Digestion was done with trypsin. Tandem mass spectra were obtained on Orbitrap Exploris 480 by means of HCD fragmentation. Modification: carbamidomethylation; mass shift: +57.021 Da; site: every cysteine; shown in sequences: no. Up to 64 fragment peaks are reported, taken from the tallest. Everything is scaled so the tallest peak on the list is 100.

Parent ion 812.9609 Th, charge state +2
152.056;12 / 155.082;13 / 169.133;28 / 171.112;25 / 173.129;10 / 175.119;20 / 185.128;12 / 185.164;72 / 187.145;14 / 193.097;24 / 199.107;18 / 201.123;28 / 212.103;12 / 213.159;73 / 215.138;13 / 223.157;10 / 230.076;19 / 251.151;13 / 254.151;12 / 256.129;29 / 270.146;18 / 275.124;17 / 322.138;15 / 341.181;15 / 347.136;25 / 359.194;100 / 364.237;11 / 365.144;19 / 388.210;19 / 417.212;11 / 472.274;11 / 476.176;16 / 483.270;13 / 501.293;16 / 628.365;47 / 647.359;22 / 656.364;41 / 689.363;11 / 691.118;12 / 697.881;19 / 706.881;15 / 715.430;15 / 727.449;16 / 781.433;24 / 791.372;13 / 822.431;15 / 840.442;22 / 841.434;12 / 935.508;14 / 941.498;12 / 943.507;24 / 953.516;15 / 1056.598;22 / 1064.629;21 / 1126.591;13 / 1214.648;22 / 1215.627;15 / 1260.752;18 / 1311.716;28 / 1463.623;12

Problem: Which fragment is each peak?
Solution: a_2 = 185.164; b_2 = 213.159; TPG internal = 256.129; y_3-18 = 341.181; y_3 = 359.194; y_4 = 472.274; y_13-18^2 = 647.359; y_13^2 = 656.364; y_14-18^2 = 697.881; y_14^2 = 706.881; y_7 = 727.449; y_9 = 943.507; y_10 = 1056.598; y_12 = 1214.648; y_13 = 1311.716

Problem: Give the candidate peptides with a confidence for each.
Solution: IVTPGTLTDAALLPDK
Conf.: 99%

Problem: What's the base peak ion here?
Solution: m/z 359.194 is due to y_3, that is, the last 3 residues (PDK), charge 1+.

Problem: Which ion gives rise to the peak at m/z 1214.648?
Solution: m/z 1214.648 is y_12: the last 12 residues (GTLTDAALLPDK), charge 1+.